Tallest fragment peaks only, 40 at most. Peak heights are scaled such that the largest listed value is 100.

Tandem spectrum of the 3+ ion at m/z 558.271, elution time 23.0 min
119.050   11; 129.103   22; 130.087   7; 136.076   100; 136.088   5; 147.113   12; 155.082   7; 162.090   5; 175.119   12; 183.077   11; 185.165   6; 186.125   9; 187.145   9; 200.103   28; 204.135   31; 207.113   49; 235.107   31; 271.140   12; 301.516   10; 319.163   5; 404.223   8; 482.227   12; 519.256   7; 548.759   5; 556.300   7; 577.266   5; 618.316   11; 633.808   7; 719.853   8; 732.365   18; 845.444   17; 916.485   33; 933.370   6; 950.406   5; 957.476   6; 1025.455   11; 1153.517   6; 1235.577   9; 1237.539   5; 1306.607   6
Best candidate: YAATIQSQRGDYN(deam)GK
Assignment confidence: firm
Other possibilities: none
Elemental formula: C71H109N21O26
Calculated monoisotopic mass: 1671.7853 Da
Share of listed intensity explained: 55%
Cleavages seen: 8 of 14
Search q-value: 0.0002
From protein: Transcriptional regulator BldD (bldD, A0ABY6I274)
Protein positions: 106-120
Protein's organism: Streptomyces peucetius
Measured neutral mass: 1671.791 Da
Peak annotations: {"y1": 147.11, "y2": 204.14, "y3": 319.16, "y4": 482.23, "y9": 1025.46, "y10": 1153.52, "y10(2+)": 577.27, "y11(2+)": 633.81, "y13(2+)": 719.85, "b2": 235.11, "y1-18": 129.10, "y1-17": 130.09, "y2-18": 186.13, "a2": 207.11, "imm. Y": 136.08}

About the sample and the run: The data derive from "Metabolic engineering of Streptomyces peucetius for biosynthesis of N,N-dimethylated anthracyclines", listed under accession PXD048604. The analysed material came from Streptomyces peucetius subsp. caesius. Protein cleavage by trypsin. Spectra were acquired by HCD fragmentation; the instrument was Q Exactive HF.